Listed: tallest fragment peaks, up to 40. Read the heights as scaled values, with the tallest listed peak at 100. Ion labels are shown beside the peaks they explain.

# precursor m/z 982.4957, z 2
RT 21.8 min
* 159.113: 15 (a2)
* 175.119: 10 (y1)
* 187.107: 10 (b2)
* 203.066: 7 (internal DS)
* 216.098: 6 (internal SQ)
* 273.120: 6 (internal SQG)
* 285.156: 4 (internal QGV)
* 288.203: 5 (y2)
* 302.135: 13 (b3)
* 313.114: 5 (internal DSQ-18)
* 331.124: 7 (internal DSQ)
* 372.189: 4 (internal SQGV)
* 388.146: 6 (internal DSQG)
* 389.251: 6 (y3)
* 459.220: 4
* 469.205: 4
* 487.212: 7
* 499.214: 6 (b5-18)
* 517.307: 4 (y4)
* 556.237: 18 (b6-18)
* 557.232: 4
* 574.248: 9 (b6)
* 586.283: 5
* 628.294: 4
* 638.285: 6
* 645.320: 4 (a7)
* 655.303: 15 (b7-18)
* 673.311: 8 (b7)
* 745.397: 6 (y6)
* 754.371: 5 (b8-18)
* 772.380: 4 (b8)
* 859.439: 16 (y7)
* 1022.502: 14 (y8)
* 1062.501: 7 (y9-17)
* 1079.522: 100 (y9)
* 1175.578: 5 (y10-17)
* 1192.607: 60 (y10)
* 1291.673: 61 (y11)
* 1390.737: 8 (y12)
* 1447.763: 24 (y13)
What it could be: {"SVDSQGVVIGYNNNQTLR": "99%"}
Mods: none
Molecular formula: C82H134N26O30
Monoisotopic mass: 1962.9759 Da
Mass error: +0.5 ppm
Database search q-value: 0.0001
From protein: HugZ family heme oxygenase (HG562_01845, A0AAE7TS34)
Residues: 37-54
Organism: Helicobacter pylori
Observed mass: 1962.977 Da

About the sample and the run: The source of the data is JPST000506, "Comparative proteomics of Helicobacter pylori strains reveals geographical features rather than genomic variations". Sample details: organism: Helicobacter pylori. Proteolysis was carried out with trypsin.